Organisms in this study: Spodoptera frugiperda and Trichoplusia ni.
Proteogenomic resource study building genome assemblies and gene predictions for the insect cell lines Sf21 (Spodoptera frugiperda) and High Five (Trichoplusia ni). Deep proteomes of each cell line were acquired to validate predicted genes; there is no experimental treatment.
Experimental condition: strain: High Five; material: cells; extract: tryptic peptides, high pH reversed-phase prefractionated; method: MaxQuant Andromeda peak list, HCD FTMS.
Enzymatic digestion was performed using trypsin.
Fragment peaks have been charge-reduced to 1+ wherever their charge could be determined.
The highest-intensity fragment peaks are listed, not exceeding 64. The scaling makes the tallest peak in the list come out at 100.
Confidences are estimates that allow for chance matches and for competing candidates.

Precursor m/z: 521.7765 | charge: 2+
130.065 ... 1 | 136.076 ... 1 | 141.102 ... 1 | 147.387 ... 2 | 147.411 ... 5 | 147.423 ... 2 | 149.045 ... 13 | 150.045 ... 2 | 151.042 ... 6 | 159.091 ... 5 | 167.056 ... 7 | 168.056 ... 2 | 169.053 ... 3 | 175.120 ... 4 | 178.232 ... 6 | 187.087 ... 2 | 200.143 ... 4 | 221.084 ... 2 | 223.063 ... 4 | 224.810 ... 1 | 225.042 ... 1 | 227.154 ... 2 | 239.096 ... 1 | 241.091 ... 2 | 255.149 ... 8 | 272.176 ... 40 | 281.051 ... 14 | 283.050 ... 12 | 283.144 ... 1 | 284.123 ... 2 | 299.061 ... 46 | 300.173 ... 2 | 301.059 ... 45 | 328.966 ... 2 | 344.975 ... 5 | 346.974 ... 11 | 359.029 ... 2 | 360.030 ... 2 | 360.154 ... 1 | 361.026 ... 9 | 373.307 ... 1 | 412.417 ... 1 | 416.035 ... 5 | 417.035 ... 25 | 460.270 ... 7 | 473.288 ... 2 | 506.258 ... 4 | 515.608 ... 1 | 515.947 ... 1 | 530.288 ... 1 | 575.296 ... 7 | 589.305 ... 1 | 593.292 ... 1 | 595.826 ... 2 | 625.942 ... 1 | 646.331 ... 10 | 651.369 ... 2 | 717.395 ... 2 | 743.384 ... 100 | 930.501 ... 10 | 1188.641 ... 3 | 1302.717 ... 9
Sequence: WIPADVWR, probability 98%
Share of listed intensity explained: 37%
Bonds covered: 5 of 7
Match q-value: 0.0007
Order not fixed by the main ion series: W1-I2, V6-W7
Peak identities:
159.091,imm. W
175.120,y1
272.176,a2
284.123,internal PAD
300.173,b2
460.270,y3
575.296,y4
646.331,y5
743.384,y6